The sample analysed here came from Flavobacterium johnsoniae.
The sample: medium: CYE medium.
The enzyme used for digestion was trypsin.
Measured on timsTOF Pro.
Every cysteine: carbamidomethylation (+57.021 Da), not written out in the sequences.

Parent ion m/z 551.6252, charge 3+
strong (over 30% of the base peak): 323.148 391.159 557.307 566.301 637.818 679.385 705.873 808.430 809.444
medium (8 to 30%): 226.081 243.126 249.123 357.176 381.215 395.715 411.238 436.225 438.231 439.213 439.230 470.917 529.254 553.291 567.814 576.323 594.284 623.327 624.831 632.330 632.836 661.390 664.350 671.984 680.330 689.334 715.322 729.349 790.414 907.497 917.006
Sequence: ELFENLVELGQHPK (confidence 99%)
Formula: C75H117N19O23
Monoisotopic mass: 1651.8570 Da
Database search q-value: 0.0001
Precursor neutral mass: 1651.854 Da
Order not shown by the fragments: E1-L2, N5-L6, G10-K14
Marked peaks: y5 566.301; y6 679.385; y7 808.430; y8 907.497; y10++ 567.814; y11++ 632.330; y12++ 705.873; y12+++ 470.917; y7-H2O 790.414; y7-H2O++ 395.715; y11-H2O++ 623.327; b6-NH3 729.349; int GQH 323.148; int ENL 357.176; int FEN 391.159; int LGQH 436.225; y11++ M+1 632.836